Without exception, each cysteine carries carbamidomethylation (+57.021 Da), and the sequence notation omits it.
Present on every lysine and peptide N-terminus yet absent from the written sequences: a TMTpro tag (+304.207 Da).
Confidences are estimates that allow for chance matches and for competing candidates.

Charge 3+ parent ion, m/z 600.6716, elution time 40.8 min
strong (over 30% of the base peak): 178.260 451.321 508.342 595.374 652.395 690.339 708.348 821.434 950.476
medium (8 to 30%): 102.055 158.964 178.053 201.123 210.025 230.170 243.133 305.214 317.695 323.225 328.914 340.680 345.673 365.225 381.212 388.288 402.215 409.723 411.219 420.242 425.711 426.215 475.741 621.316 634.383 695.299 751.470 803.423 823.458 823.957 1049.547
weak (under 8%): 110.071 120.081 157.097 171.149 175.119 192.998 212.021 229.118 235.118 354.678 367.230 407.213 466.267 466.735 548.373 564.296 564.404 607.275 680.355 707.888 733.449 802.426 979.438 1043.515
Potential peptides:
1. DGSGSIEVVGSGK (confidence 99%)
Molecular formula: C64[13C]14H132N16[15N]4O27; Matched intensity: 61%; Backbone bonds with an ion: 11 of 12; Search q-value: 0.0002; Order not fixed by the main ion series: G2-S3
Fragment assignments: {"imm(E)": 102.055, "internal VG": 157.097, "internal SI": 201.123, "internal EV": 229.118, "internal IE": 243.133, "cleaved tag": 305.214, "y4-H2O(2+)": 317.695, "y5-H2O(2+)": 367.230, "b1": 420.242, "y1": 451.321, "y2": 508.342, "b3": 564.296, "y3": 595.374, "b4": 621.316, "y4-H2O": 634.383, "y4": 652.395, "a5": 680.355, "b5-H2O": 690.339, "b5": 708.348, "y5-H2O": 733.449, "y5": 751.470, "b6-H2O": 803.423, "b6": 821.434, "b7": 950.476, "b8": 1049.547}

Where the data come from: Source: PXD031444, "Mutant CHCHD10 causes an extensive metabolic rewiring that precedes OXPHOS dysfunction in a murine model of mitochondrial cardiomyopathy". The sample is from Mus musculus. Conditions of this sample: material: heart. Proteins were cut into peptides with trypsin. Acquisition: HCD on Orbitrap Fusion Lumos.